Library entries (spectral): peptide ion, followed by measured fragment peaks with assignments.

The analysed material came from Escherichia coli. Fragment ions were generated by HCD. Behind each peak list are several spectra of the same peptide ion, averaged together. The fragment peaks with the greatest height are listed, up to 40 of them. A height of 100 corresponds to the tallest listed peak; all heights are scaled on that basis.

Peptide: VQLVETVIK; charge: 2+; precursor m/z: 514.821
m/z 110.071, I 48 | m/z 117.102, I 84 | m/z 120.081, I 59 | m/z 129.102, I 55, assignment y1-H2O+
m/z 130.086, I 36, assignment y1-NH3+ | m/z 136.076, I 26 | m/z 143.118, I 30 | m/z 147.113, I 67, assignment y1+
m/z 159.092, I 73 | m/z 170.060, I 44 | m/z 175.119, I 79 | m/z 185.165, I 42
m/z 187.144, I 23 | m/z 194.081, I 23 | m/z 197.129, I 29 | m/z 201.124, I 36
m/z 207.113, I 19 | m/z 211.108, I 47, assignment b2-NH3+ | m/z 212.103, I 32 | m/z 213.087, I 23
m/z 215.139, I 23 | m/z 228.134, I 100, assignment b2+ | m/z 229.118, I 26 | m/z 235.107, I 38
m/z 255.146, I 25 | m/z 260.197, I 54, assignment y2+ | m/z 272.172, I 40 | m/z 312.155, I 50
m/z 342.202, I 19, assignment internal-LVE | m/z 425.240, I 45 | m/z 460.313, I 32, assignment y4+ | m/z 469.229, I 21
m/z 524.309, I 24 | m/z 557.378, I 21 | m/z 589.356, I 37, assignment y5+ | m/z 599.389, I 28
m/z 688.425, I 35, assignment y6+ | m/z 728.430, I 24 | m/z 801.508, I 38, assignment y7+ | m/z 842.476, I 33
Est. probability: 0.99

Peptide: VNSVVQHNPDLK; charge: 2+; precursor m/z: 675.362
m/z 101.107, I 5, assignment Imm-K | m/z 110.071, I 12, assignment Imm-H | m/z 129.102, I 100, assignment y1-H2O+ | m/z 130.086, I 15, assignment y1-NH3+
m/z 136.076, I 19 | m/z 147.113, I 24, assignment y1+ | m/z 158.092, I 5 | m/z 159.113, I 6
m/z 169.097, I 9 | m/z 175.119, I 9 | m/z 183.149, I 11 | m/z 197.092, I 7, assignment b2-NH3+
m/z 202.082, I 6, assignment internal-NS | m/z 213.087, I 6, assignment internal-PD | m/z 214.118, I 22, assignment b2+ | m/z 229.118, I 6, assignment internal-DL
m/z 230.077, I 7 | m/z 232.140, I 14 | m/z 252.109, I 15, assignment internal-HN | m/z 260.197, I 28, assignment y2+
m/z 283.140, I 25, assignment b3-H2O+ | m/z 286.176, I 5, assignment internal-SVV | m/z 301.150, I 22, assignment b3+ | m/z 355.197, I 5
m/z 356.145, I 8 | m/z 362.204, I 7 | m/z 363.141, I 5 | m/z 382.208, I 7, assignment b4-H2O+
m/z 432.220, I 15 | m/z 472.276, I 17, assignment y4+ | m/z 479.236, I 6, assignment internal-VQHN | m/z 586.320, I 8, assignment y5+
m/z 723.378, I 9, assignment y6+ | m/z 762.337, I 8 | m/z 830.424, I 17 | m/z 834.412, I 5, assignment y7-NH3+
m/z 893.377, I 11 | m/z 950.505, I 9, assignment y8+ | m/z 992.445, I 7 | m/z 1121.487, I 14
Est. probability: 0.99

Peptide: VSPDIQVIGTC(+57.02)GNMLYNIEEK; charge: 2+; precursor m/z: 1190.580
m/z 213.087, I 65, assignment internal-PD | m/z 242.150, I 12, assignment internal-IQ | m/z 258.145, I 9, assignment y2-H2O+ | m/z 276.155, I 15, assignment y2+
m/z 298.176, I 23 | m/z 300.119, I 18, assignment internal-SPD | m/z 302.569, I 11 | m/z 326.171, I 43, assignment internal-PDI
m/z 343.197, I 10 | m/z 385.208, I 11 | m/z 387.187, I 23, assignment y3-H2O+ | m/z 399.187, I 13, assignment b4+
m/z 405.198, I 20, assignment y3+ | m/z 413.202, I 18, assignment internal-SPDI | m/z 454.229, I 72, assignment internal-PDIQ | m/z 484.276, I 11, assignment a5+
m/z 512.271, I 20, assignment b5+ | m/z 518.282, I 14, assignment y4+ | m/z 525.303, I 13 | m/z 541.261, I 20
m/z 553.297, I 60, assignment internal-PDIQV | m/z 622.319, I 13, assignment b6-H2O+ | m/z 632.324, I 40, assignment y5+ | m/z 640.329, I 45, assignment b6+
m/z 666.381, I 17, assignment internal-PDIQVI | m/z 721.387, I 9, assignment b7-H2O+ | m/z 739.397, I 32, assignment b7+ | m/z 753.412, I 13
m/z 795.387, I 43, assignment y6+ | m/z 852.481, I 12, assignment b8+ | m/z 908.471, I 20, assignment y7+ | m/z 1039.510, I 10, assignment y8+
m/z 1210.575, I 20, assignment y10+ | m/z 1370.605, I 22, assignment y11+ | m/z 1471.653, I 19, assignment y12+ | m/z 1510.664, I 9, assignment y13-H2O+
m/z 1511.654, I 11, assignment y13-NH3+ | m/z 1528.674, I 100, assignment y13+ | m/z 1641.758, I 61, assignment y14+ | m/z 1740.828, I 22, assignment y15+
Est. probability: 0.99